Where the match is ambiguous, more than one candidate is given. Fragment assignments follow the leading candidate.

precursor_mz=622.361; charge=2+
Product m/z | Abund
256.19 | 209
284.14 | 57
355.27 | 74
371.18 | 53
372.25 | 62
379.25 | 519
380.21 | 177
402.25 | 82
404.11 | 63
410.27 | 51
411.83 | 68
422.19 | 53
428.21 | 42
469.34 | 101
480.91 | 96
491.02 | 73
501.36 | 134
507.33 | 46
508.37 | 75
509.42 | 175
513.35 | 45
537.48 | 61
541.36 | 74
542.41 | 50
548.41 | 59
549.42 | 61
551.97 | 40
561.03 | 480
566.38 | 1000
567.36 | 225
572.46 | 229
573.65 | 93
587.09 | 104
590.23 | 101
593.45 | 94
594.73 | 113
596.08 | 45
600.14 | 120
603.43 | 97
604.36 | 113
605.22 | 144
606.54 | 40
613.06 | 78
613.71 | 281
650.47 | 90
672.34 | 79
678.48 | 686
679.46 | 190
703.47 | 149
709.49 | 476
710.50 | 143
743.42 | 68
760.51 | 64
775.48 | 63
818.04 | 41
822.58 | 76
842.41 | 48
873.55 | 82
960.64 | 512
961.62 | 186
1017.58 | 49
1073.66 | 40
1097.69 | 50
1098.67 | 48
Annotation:
256.19 → a2
355.27 → y3-NH3
371.18 → b3
372.25 → y3
410.27 → b4-H2O
469.34 → y4
480.91 → y9^2
537.48 → y10^2
541.36 → b5
548.41 → y5-H2O
566.38 → y5
567.36 → y5 isotope
613.71 → prec-H2O^2
650.47 → a6
678.48 → b6
679.46 → b6 isotope
703.47 → y6
775.48 → b7
873.55 → y8
960.64 → y9
961.62 → y9 isotope
1073.66 → y10
1097.69 → b10
Candidate: (cam)-LISGIHPPPQK
Conf.: 85%
Alternatives: anything else (confidence 15%)
Monoisotopic mass: 1242.7085 Da
Bonds covered: 8 of 10
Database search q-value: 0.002
From protein: PDZ domain-containing protein 8 (Pdzd8, B9EJ80)
Stretches of unproven order: G4-I5, P9-Q10

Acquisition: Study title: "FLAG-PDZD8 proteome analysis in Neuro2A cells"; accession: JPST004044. Taxonomy: Mus musculus. The sample: strain: Neuro2A; material: cells; extract: FLAG immunoprecipitate. The digestion used trypsin. Instrument for these spectra: LTQ Orbitrap. The fragment scans are low resolution (about ±0.5 m/z).